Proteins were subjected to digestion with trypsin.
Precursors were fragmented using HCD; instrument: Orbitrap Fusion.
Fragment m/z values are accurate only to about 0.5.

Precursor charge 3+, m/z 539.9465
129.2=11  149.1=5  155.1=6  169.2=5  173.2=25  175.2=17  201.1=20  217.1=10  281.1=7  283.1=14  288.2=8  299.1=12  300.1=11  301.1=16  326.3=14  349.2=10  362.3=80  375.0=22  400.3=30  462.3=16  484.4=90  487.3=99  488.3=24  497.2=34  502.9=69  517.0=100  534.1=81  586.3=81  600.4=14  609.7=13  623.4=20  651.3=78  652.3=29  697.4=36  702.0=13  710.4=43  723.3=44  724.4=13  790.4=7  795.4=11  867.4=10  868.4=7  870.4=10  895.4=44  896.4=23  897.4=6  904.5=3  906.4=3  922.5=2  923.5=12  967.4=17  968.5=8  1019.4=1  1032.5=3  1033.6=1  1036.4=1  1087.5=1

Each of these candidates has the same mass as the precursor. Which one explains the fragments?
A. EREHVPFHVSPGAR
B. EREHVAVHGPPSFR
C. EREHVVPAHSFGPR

A, i.e. EREHVPFHVSPGAR. Compare the matched b and y ions: 17 for A, 7 for B and 7 for C.

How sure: 0.99
Interpreted peaks: 175.2: y1, 400.3: y4, 487.3: y5, 586.3: y6, 723.3: y7, 362.3: y7^2+, 870.4: y8, 967.4: y9, 484.4: y9^2+, 497.2: y13^3+, 651.3: b5, 326.3: b5^2+, 375.0: b6^2+, 895.4: b7, 299.1: b7^3+, 1032.5: b8, 517.0: b8^2+, 609.7: b10^2+, 488.3: y5 isotope, 652.3: b5 isotope, 724.4: y7 isotope, 896.4: b7 isotope, 968.5: y9 isotope, 1033.6: b8 isotope